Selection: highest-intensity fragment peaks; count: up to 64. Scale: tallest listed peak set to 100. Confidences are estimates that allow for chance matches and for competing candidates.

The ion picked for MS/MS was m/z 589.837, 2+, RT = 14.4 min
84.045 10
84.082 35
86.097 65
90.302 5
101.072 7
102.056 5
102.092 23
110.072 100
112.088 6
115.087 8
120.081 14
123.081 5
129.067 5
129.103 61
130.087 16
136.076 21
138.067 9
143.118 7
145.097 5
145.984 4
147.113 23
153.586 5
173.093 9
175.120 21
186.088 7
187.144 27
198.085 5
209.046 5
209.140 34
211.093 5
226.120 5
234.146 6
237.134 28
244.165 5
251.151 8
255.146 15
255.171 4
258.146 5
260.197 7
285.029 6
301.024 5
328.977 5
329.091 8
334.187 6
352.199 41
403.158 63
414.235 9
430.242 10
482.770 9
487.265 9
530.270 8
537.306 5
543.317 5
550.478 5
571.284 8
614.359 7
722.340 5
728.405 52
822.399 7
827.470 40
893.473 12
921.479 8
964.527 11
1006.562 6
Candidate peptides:
1. TLHVNALSAPR | high, 99%
Monoisotopic mass: 1177.6568 Da; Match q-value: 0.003; Protein match: Small ribosomal subunit protein bS20 (rpsT, A0A0K2GK23); Measured neutral mass: 1177.659 Da; Termini: one end was not made by the enzyme
Peak identities:
mz,ion
86.10,Imm-L/I
110.07,Imm-H
112.09,Imm-R-17
175.12,y1
186.09,int(NA)
187.14,a2
209.14,int(HV-28)
237.13,int(HV)
251.15,int(LH)
255.15,y2-17
334.19,b3-18
352.20,b3
414.24,y8^2+
430.24,y4
482.77,y9^2+
543.32,y5
614.36,y6
728.41,y7
827.47,y8
964.53,y9

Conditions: The material is from Nitrospira moscoviensis. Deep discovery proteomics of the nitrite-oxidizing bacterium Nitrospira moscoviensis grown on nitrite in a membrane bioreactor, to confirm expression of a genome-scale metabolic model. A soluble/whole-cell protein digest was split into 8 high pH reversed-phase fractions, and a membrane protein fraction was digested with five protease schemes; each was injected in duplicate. The sample: strain: M-1; genome: NZ_CP011801.1; material: cells; medium: NOB mineral salts medium with nitrite; setting: membrane bioreactor, steady state; extract: membrane protein fraction (DDM solubilised). The peptides come from proteins digested with trypsin. Acquired on Q Exactive.